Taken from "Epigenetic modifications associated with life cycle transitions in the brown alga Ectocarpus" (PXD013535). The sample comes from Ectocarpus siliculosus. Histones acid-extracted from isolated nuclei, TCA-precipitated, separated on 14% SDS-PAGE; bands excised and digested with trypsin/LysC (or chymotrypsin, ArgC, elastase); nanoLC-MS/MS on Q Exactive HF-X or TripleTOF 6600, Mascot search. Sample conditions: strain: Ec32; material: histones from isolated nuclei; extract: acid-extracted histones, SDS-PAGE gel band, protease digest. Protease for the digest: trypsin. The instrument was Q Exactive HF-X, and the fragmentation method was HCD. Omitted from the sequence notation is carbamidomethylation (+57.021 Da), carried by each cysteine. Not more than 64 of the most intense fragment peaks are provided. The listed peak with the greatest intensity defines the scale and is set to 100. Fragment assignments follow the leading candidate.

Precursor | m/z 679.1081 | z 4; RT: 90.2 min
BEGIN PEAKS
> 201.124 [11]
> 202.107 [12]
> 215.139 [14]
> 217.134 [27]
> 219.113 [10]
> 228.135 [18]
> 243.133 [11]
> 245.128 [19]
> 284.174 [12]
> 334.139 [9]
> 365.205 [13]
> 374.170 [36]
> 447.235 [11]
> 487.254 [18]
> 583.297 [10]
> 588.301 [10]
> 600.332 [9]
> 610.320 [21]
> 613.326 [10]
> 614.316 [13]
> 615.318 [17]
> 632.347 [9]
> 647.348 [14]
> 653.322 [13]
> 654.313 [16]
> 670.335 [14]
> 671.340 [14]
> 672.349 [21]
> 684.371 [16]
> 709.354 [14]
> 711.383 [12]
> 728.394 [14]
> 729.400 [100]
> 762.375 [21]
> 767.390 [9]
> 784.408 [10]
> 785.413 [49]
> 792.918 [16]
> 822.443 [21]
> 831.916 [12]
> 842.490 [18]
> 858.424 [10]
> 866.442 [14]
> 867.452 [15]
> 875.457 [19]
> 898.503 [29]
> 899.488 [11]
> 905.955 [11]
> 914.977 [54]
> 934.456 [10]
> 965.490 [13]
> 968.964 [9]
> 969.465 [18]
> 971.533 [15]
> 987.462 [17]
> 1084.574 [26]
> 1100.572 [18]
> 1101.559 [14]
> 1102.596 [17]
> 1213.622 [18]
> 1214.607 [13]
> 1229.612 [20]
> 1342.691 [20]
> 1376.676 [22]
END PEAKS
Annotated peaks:
284.174,y2
447.235,y3
632.347,y5
729.400,y6
365.205,y6 2+
842.490,y7
971.533,y8
1100.572,y9
1229.612,y10
615.318,y10 2+
1342.691,y11
728.394,y12 2+
792.918,y13 2+
866.442,y14 2+
914.977,y15 2+
610.320,y15 3+
965.490,y16 2+
671.340,b7
784.408,b8
905.955,y15-H2O 2+
653.322,b7-H2O
654.313,b7-NH3
767.390,b8-NH3
867.452,b9-H2O
201.124,int SL
215.139,int LT
217.134,int PF-CO
243.133,int IE
245.128,int PF
374.170,int PFE
487.254,int PFEI
583.297,int PGKYH
Best match: GIENGSLLTPFEILEEELPGKYHK, 99%
Theoretical neutral mass: 2712.4010 Da
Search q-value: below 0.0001
From protein: Glycerol-3-phosphate dehydrogenase [NAD(+)] (GPD, D7FY39)
Position in protein: 114-137
Precursor neutral mass: 2712.403 Da
Order not shown by the fragments: G1-L7, G20-K21, H23-K24
Apparently also in the isolation window: VGAFADVYEWLTASHLEK [z=3] - b3 228.135, y5 613.326, y6 684.371, y7 785.413, y8 898.503, y9 1084.574, y10 1213.622, y11 1376.676